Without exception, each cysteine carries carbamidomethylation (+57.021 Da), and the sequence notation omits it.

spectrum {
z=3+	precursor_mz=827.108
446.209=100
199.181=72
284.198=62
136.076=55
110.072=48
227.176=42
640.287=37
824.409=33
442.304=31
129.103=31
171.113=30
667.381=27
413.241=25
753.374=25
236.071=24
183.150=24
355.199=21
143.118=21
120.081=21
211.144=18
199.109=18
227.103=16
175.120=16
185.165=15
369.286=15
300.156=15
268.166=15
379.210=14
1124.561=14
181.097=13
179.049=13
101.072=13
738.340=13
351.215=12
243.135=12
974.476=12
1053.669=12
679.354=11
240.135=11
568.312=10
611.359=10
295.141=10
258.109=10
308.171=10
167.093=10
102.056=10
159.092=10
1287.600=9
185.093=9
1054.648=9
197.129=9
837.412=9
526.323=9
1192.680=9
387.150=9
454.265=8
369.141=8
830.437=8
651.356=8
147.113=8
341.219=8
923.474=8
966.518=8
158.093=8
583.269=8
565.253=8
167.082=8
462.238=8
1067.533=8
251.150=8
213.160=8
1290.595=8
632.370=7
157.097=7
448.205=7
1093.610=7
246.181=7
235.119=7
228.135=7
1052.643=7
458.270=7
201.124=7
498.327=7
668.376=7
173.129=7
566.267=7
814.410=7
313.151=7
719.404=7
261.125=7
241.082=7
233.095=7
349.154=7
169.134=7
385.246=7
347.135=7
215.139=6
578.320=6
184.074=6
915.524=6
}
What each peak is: imm(E) (102.06), imm(H) (110.07), imm(Y) (136.08), internal-LG-CO (143.12), internal-LG (171.11), y1 (179.05), internal-PL-CO (183.15), internal-EP-CO (199.11), a2 (199.18), internal-PL (211.14), internal-LE-CO (215.14), internal-EP (227.10), b2 (227.18), internal-HP (235.12), y2 (236.07), internal-LE (243.14), internal-PLG (268.17), b3 (284.20), internal-GLE (300.16), internal-IGH (308.17), internal-VAIG (341.22), y3 (349.15), internal-PEK (355.20), internal-AIGH (379.21), internal-LGLE (413.24), y4 (446.21), internal-PEKV (454.27), y9 2+ (462.24), a5 (498.33), b5 (526.32), internal-PEKVN (568.31), y5 (583.27), y6 (640.29), internal-PEKVNV (667.38), y7 (753.37), y8 (824.41), y9 (923.47), y11 (1067.53), b10 (1093.61), y12 (1124.56), b11 (1192.68), y13 (1287.60)
Candidate sequences: {"ILGLEPEKVNVYGGSVAIGHPLGC": "confident, 99%"}
Modified residues: only the fixed ones; Theoretical neutral mass: 2478.2941 Da; Protein: acetyl-CoA C-acetyltransferase (NCU02571, Q7SHP4); Species: Neurospora crassa; Observed mass: 2478.302 Da; Residues the ladder does not order: L4-E5, P6-N10, G14-S15

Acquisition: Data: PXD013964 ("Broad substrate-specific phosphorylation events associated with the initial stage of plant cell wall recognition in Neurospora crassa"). Species: Neurospora crassa. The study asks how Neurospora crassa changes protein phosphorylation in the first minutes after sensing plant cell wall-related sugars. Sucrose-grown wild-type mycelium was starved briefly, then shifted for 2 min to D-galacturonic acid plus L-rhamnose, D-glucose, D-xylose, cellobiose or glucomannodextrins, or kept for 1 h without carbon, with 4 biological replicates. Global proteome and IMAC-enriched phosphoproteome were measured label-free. The peptides come from proteins digested with trypsin. What were the spectra measured on? Q Exactive.